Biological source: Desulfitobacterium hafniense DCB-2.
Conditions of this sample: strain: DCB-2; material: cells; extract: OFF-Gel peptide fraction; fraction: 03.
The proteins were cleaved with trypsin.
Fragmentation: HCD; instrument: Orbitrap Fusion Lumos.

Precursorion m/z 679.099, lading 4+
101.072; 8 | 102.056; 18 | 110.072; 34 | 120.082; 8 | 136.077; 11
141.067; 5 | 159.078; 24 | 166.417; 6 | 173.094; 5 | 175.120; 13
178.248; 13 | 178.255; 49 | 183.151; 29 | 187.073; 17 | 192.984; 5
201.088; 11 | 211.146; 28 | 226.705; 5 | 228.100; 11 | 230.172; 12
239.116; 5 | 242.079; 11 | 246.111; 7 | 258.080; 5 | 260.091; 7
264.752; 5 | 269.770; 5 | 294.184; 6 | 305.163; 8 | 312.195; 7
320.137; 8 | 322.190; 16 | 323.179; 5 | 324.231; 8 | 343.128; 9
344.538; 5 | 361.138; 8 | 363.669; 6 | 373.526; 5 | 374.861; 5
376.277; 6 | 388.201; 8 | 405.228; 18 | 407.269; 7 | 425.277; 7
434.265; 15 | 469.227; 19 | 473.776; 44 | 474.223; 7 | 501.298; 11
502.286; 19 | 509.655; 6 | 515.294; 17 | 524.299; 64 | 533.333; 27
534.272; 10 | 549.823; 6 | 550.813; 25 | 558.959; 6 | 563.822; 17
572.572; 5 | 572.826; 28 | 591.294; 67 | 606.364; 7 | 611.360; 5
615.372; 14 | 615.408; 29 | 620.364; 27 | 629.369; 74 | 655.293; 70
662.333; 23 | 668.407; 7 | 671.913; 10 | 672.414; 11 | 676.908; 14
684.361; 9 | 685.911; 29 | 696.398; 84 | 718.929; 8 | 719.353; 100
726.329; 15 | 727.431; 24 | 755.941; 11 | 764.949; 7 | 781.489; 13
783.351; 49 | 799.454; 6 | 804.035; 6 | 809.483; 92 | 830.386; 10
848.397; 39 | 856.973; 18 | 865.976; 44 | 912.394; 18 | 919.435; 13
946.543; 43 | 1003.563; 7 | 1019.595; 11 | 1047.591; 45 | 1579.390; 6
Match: [+229.1629]-GFVYIHTPIITGSDAEGAGEM[+15.9949]FR, very strong
Elemental formula: C119[13C]4H186N29[15N]O37S; Calculated monoisotopic mass: 2712.3420 Da; Backbone bonds with an ion: 18 of 22; Stretches of unproven order: G1-F2, T11-G12, S13-D14, G19-E20
Ions assigned:
y7-CH4SO 719.353
b5 809.483
b4 696.398
b9^2 629.369
y5 655.293
y5-CH4SO 591.294
b7^2 524.299
y7 783.351
b7 1047.591
b14^2 865.976
b6^2 473.776
b6 946.543
y8-CH4SO 848.397
immonium H 110.072
int. PI-CO 183.151
b10^2 685.911
b8^2 572.826
int. PI 211.146
b3 533.333
b9-H2O^2 620.364
int. TG 159.078
b11-H2O^2 727.431
y6-CH4SO 662.333
y3 469.227
y3-CH4SO 405.228
b14-H2O^2 856.973
y8 912.394
immonium E 102.056
b8-H2O^2 563.822
int. DA 187.073
b7-H2O^2 515.294
y2 322.190
b2 434.265
y6 726.329
b10-H2O^2 676.908
y1 175.120
a5 781.489
y9-CH4SO 919.435
intact tag 230.172
int. TGS-H2O 228.100
a7 1019.595
int. AE 201.088
int. GSD-H2O 242.079
b12-H2O^2 755.941
immonium Y 136.077
y4-CH4SO 534.272
int. TGSD 361.138
y2-NH3 305.163
int. PII 324.231
immonium F 120.082
int. TPI 312.195
b12^2 764.949
int. TGS 246.111
a4 668.407
int. TPII 425.277
int. GSD 260.091
y6^2 363.669
b13-H2O^2 799.454
int. TPI-H2O 294.184
int. TG-H2O 141.067
int. HT 239.116
int. AE-CO 173.094